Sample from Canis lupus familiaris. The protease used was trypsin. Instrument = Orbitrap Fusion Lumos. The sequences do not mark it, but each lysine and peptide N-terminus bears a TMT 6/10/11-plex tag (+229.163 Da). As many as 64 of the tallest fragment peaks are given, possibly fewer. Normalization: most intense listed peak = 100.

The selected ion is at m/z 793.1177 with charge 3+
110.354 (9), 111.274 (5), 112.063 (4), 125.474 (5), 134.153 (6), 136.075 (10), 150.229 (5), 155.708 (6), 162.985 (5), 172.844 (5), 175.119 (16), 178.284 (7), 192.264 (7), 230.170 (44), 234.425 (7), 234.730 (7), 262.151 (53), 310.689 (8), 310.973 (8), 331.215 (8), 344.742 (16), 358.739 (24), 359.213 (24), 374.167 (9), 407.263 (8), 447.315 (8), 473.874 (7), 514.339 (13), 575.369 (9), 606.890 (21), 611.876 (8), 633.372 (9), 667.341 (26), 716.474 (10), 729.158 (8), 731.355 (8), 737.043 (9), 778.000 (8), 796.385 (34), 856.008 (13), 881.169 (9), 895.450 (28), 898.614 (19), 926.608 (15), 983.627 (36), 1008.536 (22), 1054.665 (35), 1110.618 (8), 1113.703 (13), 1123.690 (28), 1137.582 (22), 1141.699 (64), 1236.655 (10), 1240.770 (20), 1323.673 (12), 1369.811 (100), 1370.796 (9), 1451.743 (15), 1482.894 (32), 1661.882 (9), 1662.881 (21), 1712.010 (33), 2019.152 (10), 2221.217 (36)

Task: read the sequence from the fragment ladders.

Precursor (3+) at m/z 793.1177: neutral mass 2376.331 Da.

The y ions, taken from the C-terminus, build up from water plus a proton (19.018):
y1 175.119: +156.101 = R
y2 262.151: +87.032 = S
y 667.341: +405.190 = an unresolved gap
y 796.385: +129.044 = E
y 895.450: +99.065 = V
y 1008.536: +113.086 = L/I
y 1137.582: +129.046 = E
y 1236.655: +99.073 = V
y 1323.673: +87.018 = S
y 1451.743: +128.070 = a gap that may be Q, or A + G (this step gives no order)
y 1661.882: +210.139 = a gap that may be L/I + P (this step gives no order)
y 2019.152: +357.270 = K(+229.16)
MH+ exceeds the last y ion by 358.19, corresponding to E with the terminal +229.16

b series, read from the N-terminus, starting from a proton (1.007):
b1 359.213: +358.206 = E with the terminal +229.16
b2 716.474: +357.261 = K(+229.16)
b4 926.608: +210.134 = a gap that may be L/I + P (this step gives no order)
b5 983.627: +57.019 = G
b6 1054.665: +71.038 = A
b7 1141.699: +87.034 = S
b8 1240.770: +99.071 = V
b9 1369.811: +129.041 = E
b10 1482.894: +113.083 = L/I

Putting the steps together: EK[210.134 Da]GASVELVE[405.190 Da]SR. This is not a full sequence. Mass does not tell L from I, so L stands for either.

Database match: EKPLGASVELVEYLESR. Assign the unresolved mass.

PL weighs 210.137, for the gap of 210.134.
YLE weighs 405.190, for the gap of 405.190.
Total: 2376.331 Da calculated, 2376.331 Da from the precursor.

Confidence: 0.99
Assignments: 1369.811 -> b9, 1141.699 -> b7, 262.151 -> y2, 230.170 -> whole tag, 983.627 -> b5, 1054.665 -> b6, 796.385 -> y6, 1482.894 -> b10, 1123.690 -> b7-H2O, 895.450 -> y7, 667.341 -> y5, 359.213 -> b1, 358.739 -> b2^2, 1008.536 -> y8, 1137.582 -> y9, 1240.770 -> b8, 898.614 -> a4, 175.119 -> y1, 1451.743 -> y13, 926.608 -> b4, 856.008 -> b12^2, 1113.703 -> a7, 1323.673 -> y11, 136.075 -> imm(Y), 2019.152 -> y16, 716.474 -> b2, 1236.655 -> y10, 374.167 -> y3-NH3, 1661.882 -> y15, 407.263 -> b3^2, 611.876 -> b8-H2O^2, 331.215 -> a1